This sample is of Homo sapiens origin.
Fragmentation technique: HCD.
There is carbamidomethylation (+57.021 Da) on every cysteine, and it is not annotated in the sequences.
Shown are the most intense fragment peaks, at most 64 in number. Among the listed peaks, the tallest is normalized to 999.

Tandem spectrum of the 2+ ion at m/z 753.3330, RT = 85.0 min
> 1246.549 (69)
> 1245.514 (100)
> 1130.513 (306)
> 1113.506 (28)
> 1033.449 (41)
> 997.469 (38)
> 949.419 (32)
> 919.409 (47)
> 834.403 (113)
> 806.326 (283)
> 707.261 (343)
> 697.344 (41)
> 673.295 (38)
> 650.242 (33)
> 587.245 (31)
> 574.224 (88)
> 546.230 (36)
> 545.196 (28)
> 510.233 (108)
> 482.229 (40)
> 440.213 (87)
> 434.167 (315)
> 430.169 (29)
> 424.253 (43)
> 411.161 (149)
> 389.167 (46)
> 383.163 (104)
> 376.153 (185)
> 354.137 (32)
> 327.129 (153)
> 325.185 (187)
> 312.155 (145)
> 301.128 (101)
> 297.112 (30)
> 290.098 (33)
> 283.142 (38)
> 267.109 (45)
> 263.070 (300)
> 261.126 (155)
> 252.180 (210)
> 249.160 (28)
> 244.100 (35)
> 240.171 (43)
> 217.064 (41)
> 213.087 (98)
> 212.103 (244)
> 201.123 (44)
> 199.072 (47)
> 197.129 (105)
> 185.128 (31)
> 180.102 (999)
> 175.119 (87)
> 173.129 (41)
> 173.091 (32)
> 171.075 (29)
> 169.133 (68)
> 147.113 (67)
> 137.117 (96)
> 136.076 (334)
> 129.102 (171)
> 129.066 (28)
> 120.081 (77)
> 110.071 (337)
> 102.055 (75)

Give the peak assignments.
{"297.11": "y2 +YD", "434.17": "y3 +H", "650.24": "y5 +SE", "707.26": "y6 +G", "354.14": "y6 2+", "806.33": "y7 +V", "919.41": "y8 +I", "1033.45": "y9 +N", "1130.51": "y10 +P", "1245.51": "y11 +D", "261.13": "b2 +IM(ox)", "376.15": "b3 +D", "587.25": "b5 +PN", "545.20": "y4-H2O", "1113.51": "y10-NH3", "197.13": "b2-CH4SO", "312.16": "b3-CH4SO", "325.19": "int(PNI)", "327.13": "int(DPN)", "411.16": "int(GSEH)", "424.25": "int(PNIV)", "430.17": "int(EHY)", "440.21": "int(DPNI)", "102.06": "immonium E", "110.07": "immonium H", "136.08": "immonium Y"}

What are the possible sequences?
IM(ox)DPNIVGSEHYD - 0.99

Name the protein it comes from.
ATP synthase F(1) complex subunit beta, mitochondrial (ATP5F1B, P06576), residues 407 to 419.